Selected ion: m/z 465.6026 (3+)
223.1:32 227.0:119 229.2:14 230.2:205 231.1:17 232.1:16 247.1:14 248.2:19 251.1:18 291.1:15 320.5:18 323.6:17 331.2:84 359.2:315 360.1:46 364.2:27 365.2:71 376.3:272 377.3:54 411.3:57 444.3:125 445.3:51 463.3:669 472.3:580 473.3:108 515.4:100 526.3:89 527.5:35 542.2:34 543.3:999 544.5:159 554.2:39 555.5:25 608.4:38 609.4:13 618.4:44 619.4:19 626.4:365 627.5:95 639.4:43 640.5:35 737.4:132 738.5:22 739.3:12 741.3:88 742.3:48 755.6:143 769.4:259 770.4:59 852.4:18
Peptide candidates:
1. (tmt)-ELAPEYSK(tmt) | 99%
Formula: C58[13C]8H105N11[15N]2O19; Theoretical neutral mass: 1393.7859 Da; Explained intensity: 79%; Bond coverage: 6 of 7; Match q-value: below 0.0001; Organism: Mus musculus; Precursor neutral mass: 1393.786 Da; Order not fixed by the main ion series: P4-E5
Fragment ions: 331.2 -> a1; 359.2 -> b1; 360.1 -> b1 13C; 376.3 -> y1; 377.3 -> y1 13C; 444.3 -> a2; 463.3 -> y2; 472.3 -> b2; 473.3 -> b2 13C; 515.4 -> a3; 526.3 -> b3-NH3; 527.5 -> b3-NH3 13C; 543.3 -> b3; 544.5 -> b3 13C; 608.4 -> y3-H2O; 609.4 -> y3-H2O 13C; 626.4 -> y3; 627.5 -> y3 13C; 737.4 -> y4-H2O; 738.5 -> y4-H2O 13C; 769.4 -> b5; 770.4 -> b5 13C

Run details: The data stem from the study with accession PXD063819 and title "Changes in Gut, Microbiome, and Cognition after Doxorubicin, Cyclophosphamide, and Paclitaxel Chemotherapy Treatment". Sample from Mus musculus. Protein reduced, alkylated, chloroform/methanol extracted, trypsin digested, TMT 10-plex labelled and pooled; high-pH reversed-phase fractionation into 18 super-fractions; nanoLC C18 on Orbitrap Eclipse with SPS-MS3 reporter quantification. The digesting enzyme was trypsin. Instrument: Orbitrap Eclipse. Fragment m/z values are accurate only to about 0.5.